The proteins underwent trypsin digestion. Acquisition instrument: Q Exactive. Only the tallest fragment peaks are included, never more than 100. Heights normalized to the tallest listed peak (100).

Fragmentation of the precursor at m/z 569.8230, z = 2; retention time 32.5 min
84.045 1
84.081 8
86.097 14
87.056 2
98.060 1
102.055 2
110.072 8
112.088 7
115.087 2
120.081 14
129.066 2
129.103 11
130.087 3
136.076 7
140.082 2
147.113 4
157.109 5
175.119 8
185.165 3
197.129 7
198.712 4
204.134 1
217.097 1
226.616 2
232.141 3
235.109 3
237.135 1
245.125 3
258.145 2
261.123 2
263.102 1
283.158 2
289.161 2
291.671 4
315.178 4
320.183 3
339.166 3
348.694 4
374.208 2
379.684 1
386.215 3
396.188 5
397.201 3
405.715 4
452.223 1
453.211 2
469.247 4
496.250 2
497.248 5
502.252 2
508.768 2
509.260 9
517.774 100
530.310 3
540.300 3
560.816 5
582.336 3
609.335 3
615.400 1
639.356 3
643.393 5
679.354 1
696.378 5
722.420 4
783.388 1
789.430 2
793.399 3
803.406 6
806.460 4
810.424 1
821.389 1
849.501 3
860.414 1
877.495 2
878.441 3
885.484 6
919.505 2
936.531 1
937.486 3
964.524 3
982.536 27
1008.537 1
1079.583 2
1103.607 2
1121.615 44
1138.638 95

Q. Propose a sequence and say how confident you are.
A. RPYIIYASR [99%]

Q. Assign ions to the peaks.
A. [(175.119, "y1"), (496.250, "y4"), (609.335, "y5"), (722.420, "y6"), (885.484, "y7"), (982.536, "y8"), (530.310, "b4"), (643.393, "b5"), (806.460, "b6"), (877.495, "b7"), (964.524, "b8"), (157.109, "y1-H2O"), (245.125, "y2-NH3"), (315.178, "y3-H2O"), (237.135, "b2-NH3"), (789.430, "b6-NH3"), (615.400, "a5"), (849.501, "a7"), (936.531, "a8"), (560.816, "precursor-H2O^2"), (1138.638, "precursor"), (86.097, "Imm-L/I"), (112.088, "Imm-R-NH3"), (136.076, "Imm-Y")]

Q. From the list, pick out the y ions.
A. y1, y4, y5, y6, y7 and y8.

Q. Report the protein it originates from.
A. Glycosyltransferase family 4 protein (FUT82_06625, A0A0B7GQV9, Treponema phagedenis), residues 192 to 200; number of other genes with the same peptide: 1.

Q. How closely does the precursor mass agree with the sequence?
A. m/z (calc) = 569.8220; error = +1.7 ppm.

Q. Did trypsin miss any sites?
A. No missed sites.